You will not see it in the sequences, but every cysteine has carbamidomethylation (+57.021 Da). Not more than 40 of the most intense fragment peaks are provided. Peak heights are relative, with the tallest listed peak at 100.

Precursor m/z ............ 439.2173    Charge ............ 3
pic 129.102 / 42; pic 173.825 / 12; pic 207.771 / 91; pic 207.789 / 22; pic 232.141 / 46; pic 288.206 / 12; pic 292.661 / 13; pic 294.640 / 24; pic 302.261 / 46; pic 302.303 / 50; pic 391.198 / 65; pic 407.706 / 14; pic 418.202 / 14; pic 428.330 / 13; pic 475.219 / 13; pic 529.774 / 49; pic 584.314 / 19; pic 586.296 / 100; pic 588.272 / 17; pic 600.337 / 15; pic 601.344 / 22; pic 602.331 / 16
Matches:
1) GSP[+15.9949]GSRGLP[+15.9949]GADGR (40%)
2) something unlisted (60%)
Observed mass: 1314.630 Da
Peaks accounted for: 232.141 y2, 294.640 y6 2+, 391.198 y12 3+, 418.202 y4, 475.219 y5, 529.774 y11 2+, 584.314 int. P[+15.9949]GSRGL, 586.296 y12 2+, 588.272 y6

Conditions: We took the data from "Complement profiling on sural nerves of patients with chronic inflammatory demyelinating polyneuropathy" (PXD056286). Biological source: Homo sapiens. The sample: material: sural nerve. The protease here was trypsin. The peptide ions were fragmented by HCD; the mass spectrometer was Q Exactive HF.